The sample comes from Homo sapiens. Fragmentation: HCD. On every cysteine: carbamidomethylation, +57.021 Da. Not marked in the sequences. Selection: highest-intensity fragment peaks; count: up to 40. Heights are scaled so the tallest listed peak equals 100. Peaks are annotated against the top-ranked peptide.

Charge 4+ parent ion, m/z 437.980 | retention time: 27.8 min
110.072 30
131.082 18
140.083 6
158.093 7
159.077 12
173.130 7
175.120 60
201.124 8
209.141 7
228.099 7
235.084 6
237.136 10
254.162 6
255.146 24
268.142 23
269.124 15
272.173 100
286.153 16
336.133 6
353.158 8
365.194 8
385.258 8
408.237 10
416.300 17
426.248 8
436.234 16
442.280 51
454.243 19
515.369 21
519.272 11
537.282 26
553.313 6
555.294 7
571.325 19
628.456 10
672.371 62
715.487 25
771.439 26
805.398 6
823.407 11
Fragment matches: 272.173 [y2]; 672.371 [y6]; 175.120 [y1]; 442.280 [y4]; 110.072 [immonium H]; 537.282 [b5-H2O]; 771.439 [y7]; 255.146 [y2-NH3]; 268.142 [b2-H2O]; 571.325 [y5]; 454.243 [b4]; 436.234 [b4-H2O]; 286.153 [b2]; 269.124 [b2-NH3]; 823.407 [b8-H2O]; 237.136 [int. HV]; 426.248 [a4]; 365.194 [b3-H2O]; 201.124 [int. VT]; 385.258 [y3]; 353.158 [int. TNH]; 173.130 [int. VT-CO]; 158.093 [y1-NH3]; 555.294 [b5]; 209.141 [int. HV-CO]; 254.162 [y2-H2O]; 553.313 [y5-H2O]
First choice: Q[Deamidated]RPATATNHVTEGIPR
Match probability: 90%
PTMs: deamidation on Q1
Monoisotopic mass: 1747.8965 Da
Cleavages seen: 10 of 15
Species: Homo sapiens
Observed mass: 1747.891 Da